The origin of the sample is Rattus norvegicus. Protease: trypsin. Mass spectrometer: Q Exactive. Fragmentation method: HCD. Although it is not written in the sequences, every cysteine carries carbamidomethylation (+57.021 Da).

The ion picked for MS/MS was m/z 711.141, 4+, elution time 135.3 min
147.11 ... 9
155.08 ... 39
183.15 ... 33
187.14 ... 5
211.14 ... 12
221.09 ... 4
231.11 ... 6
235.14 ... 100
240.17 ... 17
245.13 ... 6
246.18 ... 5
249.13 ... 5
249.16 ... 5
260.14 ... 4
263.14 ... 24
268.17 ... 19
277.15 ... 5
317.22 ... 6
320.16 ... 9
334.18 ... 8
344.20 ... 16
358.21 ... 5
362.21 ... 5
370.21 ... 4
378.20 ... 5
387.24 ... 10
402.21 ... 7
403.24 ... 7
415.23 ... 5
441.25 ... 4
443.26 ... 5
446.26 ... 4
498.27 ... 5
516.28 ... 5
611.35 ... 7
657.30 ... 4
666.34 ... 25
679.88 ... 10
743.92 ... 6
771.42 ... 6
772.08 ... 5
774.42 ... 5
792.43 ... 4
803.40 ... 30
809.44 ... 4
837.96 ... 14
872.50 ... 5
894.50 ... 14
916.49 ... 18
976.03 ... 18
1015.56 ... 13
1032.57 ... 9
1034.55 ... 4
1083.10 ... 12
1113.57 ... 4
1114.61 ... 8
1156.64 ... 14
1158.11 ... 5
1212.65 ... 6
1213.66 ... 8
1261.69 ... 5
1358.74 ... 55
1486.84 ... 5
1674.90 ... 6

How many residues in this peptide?
It contains 25 residues.

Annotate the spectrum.
* 235.14 = a2
* 1358.74 = y12
* 155.08 = internal GP
* 183.15 = internal PI-CO
* 803.40 = y7
* 666.34 = y6
* 263.14 = b2
* 268.17 = internal GPI
* 976.03 = y17^2
* 916.49 = y8
* 344.20 = internal PFV
* 837.96 = y15^2
* 894.50 = y16^2
* 1156.64 = y20^2
* 1015.56 = y9
* 211.14 = internal PI
* 1083.10 = y19^2
* 679.88 = y12^2
* 147.11 = y1
* 1032.57 = y18^2
* 320.16 = b3
* 334.18 = internal YLG
* 402.21 = y7^2
* 317.22 = y3
* 771.42 = y20^3
* 743.92 = y13^2
* 231.11 = internal FT-H2O
* 245.13 = b2-H2O
* 1674.90 = y15
* 362.21 = internal IFT
* 249.13 = internal FT
* 378.20 = internal TLY
* 246.18 = y2
* 443.26 = internal PFVV
* 358.21 = internal PIF
* 1486.84 = y13
* 277.15 = internal LY
* 415.23 = internal GPIF
* 1261.69 = y11
* 221.09 = internal YG
* 446.26 = y4
* 809.44 = y14^2
* 260.14 = internal MK

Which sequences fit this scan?
VYGPIFTLYLGMKPFVVLHGYEAVK, 0.99

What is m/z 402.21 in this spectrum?
The peak at m/z 402.21 is assigned to y7^2, which represents the last 7 residues (HGYEAVK), charge 2+.

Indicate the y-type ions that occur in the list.
y1, y2, y3, y4, y6, y7, y8, y9, y11, y12, y13, y14, y15, y16, y17, y18, y19 and y20.

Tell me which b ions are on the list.
b2 and b3.

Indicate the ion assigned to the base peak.
The identity of the m/z 235.14 peak is a2: the first 2 residues (VY), charge 1+, minus CO.